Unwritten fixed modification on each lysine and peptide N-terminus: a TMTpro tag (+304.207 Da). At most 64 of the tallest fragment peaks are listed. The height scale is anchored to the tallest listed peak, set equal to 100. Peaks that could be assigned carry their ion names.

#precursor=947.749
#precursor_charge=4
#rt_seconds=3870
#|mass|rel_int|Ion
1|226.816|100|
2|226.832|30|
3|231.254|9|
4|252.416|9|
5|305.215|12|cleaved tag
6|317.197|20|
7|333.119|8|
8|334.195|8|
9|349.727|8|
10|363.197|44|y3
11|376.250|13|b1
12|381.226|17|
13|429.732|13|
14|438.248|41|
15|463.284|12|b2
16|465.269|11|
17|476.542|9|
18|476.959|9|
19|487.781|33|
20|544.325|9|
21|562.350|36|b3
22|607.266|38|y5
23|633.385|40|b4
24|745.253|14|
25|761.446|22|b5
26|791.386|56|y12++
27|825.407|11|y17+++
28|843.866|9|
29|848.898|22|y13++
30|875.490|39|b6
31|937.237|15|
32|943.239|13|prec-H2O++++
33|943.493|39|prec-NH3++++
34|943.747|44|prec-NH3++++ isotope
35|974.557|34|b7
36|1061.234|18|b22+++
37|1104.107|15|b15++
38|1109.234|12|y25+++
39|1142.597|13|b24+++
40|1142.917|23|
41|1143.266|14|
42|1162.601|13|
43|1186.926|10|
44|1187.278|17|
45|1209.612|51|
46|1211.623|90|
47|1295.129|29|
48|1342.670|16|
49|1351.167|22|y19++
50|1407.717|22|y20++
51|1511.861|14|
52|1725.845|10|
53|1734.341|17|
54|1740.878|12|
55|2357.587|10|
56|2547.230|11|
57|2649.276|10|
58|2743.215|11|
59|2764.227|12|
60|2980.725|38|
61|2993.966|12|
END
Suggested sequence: ASVAQNVILNETKDDATGN(-17.03)KTDEDSTR
Confidence in the match: 0.65
Other contenders: none in contention

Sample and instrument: enzyme=trypsin. MS used: Orbitrap Fusion Lumos.